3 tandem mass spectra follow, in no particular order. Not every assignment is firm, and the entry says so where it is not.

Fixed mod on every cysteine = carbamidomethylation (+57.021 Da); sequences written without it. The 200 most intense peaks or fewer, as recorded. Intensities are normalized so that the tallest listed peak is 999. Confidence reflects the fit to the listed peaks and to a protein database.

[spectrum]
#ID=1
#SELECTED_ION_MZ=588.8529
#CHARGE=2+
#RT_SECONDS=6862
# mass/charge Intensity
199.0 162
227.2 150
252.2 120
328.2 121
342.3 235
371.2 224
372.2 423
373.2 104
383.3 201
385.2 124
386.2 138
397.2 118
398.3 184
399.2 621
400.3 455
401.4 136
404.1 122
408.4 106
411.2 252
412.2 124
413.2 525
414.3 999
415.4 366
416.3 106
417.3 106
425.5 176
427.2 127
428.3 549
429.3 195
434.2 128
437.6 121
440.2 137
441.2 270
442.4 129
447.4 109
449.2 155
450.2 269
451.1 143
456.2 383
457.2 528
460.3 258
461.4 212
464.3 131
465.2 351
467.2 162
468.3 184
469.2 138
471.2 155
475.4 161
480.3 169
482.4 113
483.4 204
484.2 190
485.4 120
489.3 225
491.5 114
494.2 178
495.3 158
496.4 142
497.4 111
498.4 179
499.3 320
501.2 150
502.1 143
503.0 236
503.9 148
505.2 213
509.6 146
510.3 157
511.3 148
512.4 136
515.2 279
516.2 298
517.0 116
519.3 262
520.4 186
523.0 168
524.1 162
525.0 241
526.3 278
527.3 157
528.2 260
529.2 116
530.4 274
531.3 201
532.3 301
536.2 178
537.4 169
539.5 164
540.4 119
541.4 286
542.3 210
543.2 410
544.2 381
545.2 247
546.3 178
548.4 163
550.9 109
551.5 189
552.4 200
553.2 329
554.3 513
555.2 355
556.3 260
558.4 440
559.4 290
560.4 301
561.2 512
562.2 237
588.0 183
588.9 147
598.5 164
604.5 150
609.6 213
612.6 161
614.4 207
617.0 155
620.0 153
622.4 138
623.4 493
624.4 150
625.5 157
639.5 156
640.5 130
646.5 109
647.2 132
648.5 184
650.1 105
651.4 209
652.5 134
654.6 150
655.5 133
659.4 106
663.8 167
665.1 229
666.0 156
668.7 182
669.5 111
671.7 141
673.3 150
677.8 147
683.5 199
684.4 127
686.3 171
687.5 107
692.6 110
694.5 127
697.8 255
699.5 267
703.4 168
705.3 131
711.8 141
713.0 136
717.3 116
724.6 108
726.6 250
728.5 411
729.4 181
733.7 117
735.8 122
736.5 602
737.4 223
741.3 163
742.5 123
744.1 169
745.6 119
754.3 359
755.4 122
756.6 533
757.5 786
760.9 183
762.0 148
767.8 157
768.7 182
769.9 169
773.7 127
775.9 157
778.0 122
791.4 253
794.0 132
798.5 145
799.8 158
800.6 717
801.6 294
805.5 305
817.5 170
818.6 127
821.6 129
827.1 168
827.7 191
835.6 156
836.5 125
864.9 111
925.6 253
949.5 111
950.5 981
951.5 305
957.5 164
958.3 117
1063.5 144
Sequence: ILDVLEEIPK[Label:13C(6)15N(2)] (75%)
Labelled peaks:
252.2,y2
494.2,y4
623.4,y5
736.5,y6
835.6,y7
950.5,y8
1063.5,y9
532.3,y9(2+)
227.2,b2
342.3,b3
441.2,b4
554.3,b5
925.6,b8
624.4,y5+i
737.4,y6+i
951.5,y8+i

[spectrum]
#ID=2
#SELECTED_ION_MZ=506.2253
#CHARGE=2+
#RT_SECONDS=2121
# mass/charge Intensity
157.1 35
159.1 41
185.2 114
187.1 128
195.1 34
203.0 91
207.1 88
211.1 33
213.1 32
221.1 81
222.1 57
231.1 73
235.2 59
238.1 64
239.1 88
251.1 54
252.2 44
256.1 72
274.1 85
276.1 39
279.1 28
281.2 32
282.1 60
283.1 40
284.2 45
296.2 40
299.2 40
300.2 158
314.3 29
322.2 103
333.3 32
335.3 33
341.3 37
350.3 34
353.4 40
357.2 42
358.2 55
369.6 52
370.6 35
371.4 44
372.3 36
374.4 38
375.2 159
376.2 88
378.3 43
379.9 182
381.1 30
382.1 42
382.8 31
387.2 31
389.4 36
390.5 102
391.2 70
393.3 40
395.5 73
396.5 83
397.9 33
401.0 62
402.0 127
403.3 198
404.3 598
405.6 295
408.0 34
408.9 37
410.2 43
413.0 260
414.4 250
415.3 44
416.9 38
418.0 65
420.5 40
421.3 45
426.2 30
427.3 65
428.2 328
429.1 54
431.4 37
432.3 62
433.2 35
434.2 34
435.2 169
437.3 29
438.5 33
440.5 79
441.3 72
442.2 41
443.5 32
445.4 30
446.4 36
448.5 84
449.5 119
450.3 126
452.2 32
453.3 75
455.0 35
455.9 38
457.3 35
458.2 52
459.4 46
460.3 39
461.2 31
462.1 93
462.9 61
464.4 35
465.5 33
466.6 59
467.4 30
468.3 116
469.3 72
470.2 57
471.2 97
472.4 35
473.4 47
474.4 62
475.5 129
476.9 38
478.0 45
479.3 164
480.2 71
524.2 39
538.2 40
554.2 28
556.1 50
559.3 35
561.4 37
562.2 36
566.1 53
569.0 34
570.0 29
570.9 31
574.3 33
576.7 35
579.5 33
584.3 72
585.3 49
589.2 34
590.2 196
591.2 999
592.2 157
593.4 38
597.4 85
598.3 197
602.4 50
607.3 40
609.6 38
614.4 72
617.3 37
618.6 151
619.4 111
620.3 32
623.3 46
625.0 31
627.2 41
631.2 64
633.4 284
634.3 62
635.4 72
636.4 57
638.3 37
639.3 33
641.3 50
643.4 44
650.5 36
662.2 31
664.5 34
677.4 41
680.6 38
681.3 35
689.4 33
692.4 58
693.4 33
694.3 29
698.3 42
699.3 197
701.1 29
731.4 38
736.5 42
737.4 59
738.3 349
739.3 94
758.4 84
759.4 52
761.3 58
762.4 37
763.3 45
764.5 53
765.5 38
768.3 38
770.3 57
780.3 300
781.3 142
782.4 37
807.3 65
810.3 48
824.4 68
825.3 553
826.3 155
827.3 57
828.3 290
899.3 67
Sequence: GESFYQDR[Label:13C(6)15N(4)] (99%)
Theoretical neutral mass: 1010.4333 Da
Protein match: Arginine--tRNA ligase, cytoplasmic (RARS1, P54136)
Protein positions: 334-341
Labelled peaks:
185.2,y1
300.2,y2
428.2,y3
591.2,y4
738.3,y5
825.3,y6
187.1,b2
274.1,b3
404.3,y6-H2O(2+)
159.1,a2
429.1,y3+i
592.2,y4+i
739.3,y5+i
826.3,y6+i

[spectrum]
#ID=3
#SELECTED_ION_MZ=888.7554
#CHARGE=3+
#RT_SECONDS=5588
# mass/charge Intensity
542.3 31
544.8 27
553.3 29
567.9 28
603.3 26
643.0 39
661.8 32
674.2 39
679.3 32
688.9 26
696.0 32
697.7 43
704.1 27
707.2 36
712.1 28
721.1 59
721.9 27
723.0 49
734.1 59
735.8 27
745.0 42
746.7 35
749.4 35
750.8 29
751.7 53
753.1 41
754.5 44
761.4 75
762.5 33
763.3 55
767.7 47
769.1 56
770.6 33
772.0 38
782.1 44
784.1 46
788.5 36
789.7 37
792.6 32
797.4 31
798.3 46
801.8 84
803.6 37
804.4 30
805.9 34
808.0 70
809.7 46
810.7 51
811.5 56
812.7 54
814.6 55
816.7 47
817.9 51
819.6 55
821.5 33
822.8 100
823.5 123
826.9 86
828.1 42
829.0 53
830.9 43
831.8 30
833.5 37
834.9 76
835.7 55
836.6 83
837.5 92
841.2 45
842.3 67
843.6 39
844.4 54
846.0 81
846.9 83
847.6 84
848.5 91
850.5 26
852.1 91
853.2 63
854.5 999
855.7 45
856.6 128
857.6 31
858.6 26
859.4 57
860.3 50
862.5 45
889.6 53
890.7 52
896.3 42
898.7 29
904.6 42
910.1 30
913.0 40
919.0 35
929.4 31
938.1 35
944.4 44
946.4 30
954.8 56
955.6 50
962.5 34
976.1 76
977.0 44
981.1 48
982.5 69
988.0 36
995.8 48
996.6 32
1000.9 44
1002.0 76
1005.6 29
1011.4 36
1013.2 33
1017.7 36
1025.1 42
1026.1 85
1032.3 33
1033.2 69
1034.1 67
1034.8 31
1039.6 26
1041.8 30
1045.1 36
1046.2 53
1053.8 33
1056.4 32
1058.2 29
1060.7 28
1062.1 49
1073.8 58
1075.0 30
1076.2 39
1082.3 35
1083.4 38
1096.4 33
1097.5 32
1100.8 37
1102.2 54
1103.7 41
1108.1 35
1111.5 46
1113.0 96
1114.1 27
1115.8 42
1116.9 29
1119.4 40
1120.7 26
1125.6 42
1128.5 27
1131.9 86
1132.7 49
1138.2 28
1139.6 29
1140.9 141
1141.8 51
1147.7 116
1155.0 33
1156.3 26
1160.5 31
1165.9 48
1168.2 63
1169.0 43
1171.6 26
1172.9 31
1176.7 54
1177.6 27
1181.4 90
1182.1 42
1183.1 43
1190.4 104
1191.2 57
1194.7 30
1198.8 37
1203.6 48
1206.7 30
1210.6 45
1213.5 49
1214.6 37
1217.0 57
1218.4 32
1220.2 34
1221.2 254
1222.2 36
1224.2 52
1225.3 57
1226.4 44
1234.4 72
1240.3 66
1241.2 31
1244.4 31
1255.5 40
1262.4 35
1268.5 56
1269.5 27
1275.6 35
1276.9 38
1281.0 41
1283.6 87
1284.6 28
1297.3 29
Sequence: NPDDPDTVDVIMHMLDRDHDRR as its M+2 isotope (55%)
Labelled peaks:
854.5,y6
1181.4,b11
836.6,y6-H2O or b8-H2O
837.5,y6-NH3 or b8-NH3
847.6,b15(2+) or y13(2+)

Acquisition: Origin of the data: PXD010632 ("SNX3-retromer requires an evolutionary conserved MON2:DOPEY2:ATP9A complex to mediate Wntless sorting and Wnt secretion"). Sample: Homo sapiens. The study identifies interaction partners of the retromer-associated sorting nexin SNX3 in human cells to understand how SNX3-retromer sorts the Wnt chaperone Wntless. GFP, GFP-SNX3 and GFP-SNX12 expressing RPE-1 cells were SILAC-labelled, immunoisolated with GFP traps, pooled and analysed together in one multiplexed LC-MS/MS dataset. Conditions of this sample: strain: RPE-1; material: cell lysate; extract: GFP nanotrap immunoprecipitation; silac channels: GFP (light), GFP-SNX3 (medium), GFP-SNX12 (heavy). The digesting enzyme was trypsin. Note that the data were acquired on LTQ Orbitrap Velos with CID fragmentation. Fragment masses are of low resolution, good to about 0.5 m/z.